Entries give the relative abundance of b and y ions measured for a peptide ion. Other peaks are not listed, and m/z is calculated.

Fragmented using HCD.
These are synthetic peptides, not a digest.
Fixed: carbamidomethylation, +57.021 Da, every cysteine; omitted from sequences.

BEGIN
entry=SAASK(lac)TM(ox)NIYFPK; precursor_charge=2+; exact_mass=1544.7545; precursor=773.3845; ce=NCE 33
peak_mz	rel_int	Ion
147.113	0.181	y1+
159.076	0.492	b2+
230.114	0.162	b3+
244.166	1.000	y2+
317.146	0.046	b4+
391.234	0.349	y3+
517.262	0.015	b5+
554.297	0.200	y4+
578.271	0.016	b10++
615.315	0.054	y9++
658.831	0.017	y10++
667.381	0.046	y5+
781.424	0.093	y6+
879.388	0.025	b8+
928.460	0.139	y7+
992.472	0.067	b9+
1029.507	0.349	y8+
1229.623	0.101	y9+
1316.656	0.129	y10+
1387.693	0.031	y11+
END

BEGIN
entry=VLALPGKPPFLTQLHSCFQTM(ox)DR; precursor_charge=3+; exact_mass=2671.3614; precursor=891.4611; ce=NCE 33
peak_mz	rel_int	Ion
175.119	0.265	y1+
213.160	0.891	b2+
284.197	1.000	b3+
290.146	0.029	y2+
397.281	0.035	b4+
END

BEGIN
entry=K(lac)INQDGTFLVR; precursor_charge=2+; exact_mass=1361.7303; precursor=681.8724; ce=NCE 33
peak_mz	rel_int	Ion
175.119	0.148	y1+
274.187	0.049	y2+
314.207	0.128	b2+
387.271	0.053	y3+
428.250	0.082	b3+
534.340	0.068	y4+
556.309	0.020	b4+
635.388	0.016	y5+
671.336	0.011	b5+
692.409	0.354	y6+
807.436	0.265	y7+
935.495	0.169	y8+
1049.537	1.000	y9+
1162.621	0.135	y10+
END

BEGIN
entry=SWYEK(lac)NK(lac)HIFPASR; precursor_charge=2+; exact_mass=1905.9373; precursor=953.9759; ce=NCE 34
peak_mz	rel_int	Ion
175.119	0.294	y1+
262.151	0.100	y2+
274.119	0.570	b2+
333.188	0.055	y3+
430.241	1.000	y4+
437.182	0.103	b3+
566.225	0.049	b4+
577.309	0.809	y5+
671.367	0.027	y10++
690.393	0.338	y6+
735.889	0.061	y11++
766.341	0.043	b5+
817.420	0.138	y12++
827.452	0.535	y7+
1027.568	0.257	y8+
1080.500	0.097	b7+
1141.611	0.421	y9+
1217.559	0.176	b8+
1330.643	0.116	b9+
1341.727	0.234	y10+
1470.770	0.206	y11+
1477.711	0.064	b10+
1633.833	0.168	y12+
END

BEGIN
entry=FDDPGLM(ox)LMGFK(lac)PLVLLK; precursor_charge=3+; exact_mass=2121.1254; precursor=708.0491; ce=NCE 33
peak_mz	rel_int	Ion
147.113	0.396	y1+
187.144	0.100	y3++
260.197	0.458	y2+
263.103	0.643	b2+
341.747	0.137	y6++
373.281	0.441	y3+
378.130	0.316	b3+
472.349	0.141	y4+
585.433	0.081	y5+
682.486	1.000	y6+
882.602	0.107	y7+
1086.692	0.561	y9+
1217.733	0.170	y10+
1330.817	0.096	y11+
END